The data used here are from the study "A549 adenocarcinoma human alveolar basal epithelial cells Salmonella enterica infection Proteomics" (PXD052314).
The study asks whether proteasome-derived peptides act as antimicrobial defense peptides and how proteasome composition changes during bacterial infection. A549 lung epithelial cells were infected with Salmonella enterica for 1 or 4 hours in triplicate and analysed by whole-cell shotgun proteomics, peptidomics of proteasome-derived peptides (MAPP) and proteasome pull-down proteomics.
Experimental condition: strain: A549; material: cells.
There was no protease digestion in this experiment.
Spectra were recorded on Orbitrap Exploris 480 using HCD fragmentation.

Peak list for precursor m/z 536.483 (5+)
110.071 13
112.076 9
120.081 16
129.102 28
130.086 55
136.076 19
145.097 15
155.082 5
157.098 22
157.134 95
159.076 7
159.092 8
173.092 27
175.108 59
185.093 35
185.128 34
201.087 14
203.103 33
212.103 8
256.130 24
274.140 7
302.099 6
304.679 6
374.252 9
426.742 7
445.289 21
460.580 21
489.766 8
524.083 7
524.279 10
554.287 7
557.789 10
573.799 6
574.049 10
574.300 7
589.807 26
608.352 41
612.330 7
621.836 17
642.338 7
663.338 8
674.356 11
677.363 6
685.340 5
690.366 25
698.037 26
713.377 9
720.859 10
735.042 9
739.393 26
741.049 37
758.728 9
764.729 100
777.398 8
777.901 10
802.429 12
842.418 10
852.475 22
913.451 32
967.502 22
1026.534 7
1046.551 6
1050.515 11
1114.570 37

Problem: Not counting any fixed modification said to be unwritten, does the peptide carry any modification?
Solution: No.

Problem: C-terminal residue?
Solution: Residue: alanine (A).

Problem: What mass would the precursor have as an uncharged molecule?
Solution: 2677.379 Da, the result of (m/z minus 1.00728) times 5.

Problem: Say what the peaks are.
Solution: y3 +KRA (374.252), y4 +A (445.289), y5 +Y (608.352), y5^2 (304.679), y6 +M (739.393), y7 +L (852.475), y7^2 (426.742), y8 +D (967.502), y9 +F (1114.570), y9^2 (557.789), y10^2 +K (621.836), y11^2 +H (690.366), y11^3 (460.580), y15^3 (612.330), y16^3 +W (674.356), y17^2 +A (1046.551), y17^3 (698.037), y18^3 +E (741.049), y19^3 +A (764.729), y20^3 +I (802.429), b2 +TT (203.103), b3 +A (274.140), b2-H2O (185.093), b3-H2O (256.130), a2 (175.108), internal-TA-CO (145.097), internal-TA-H2O (155.082), internal-AI-CO (157.134), internal-TA (173.092), internal-AI (185.128), internal-AE (201.087), immonium H (110.071), immonium F (120.081), immonium Y (136.076), immonium W (159.092)

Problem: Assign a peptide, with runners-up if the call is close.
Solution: TTAIAEAWARLDHKFDLMYAKRA (prob. 99%)

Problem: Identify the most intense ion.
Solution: Peak at m/z 764.729, assigned y19^3: the last 19 residues (AEAWARLDHKFDLMYAKRA), charge 3+.

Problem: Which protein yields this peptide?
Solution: Tubulin alpha-1A chain (TUBA1A, Q71U36, Homo sapiens), residues 381 to 403 (not unique: other genes encoding it, 4).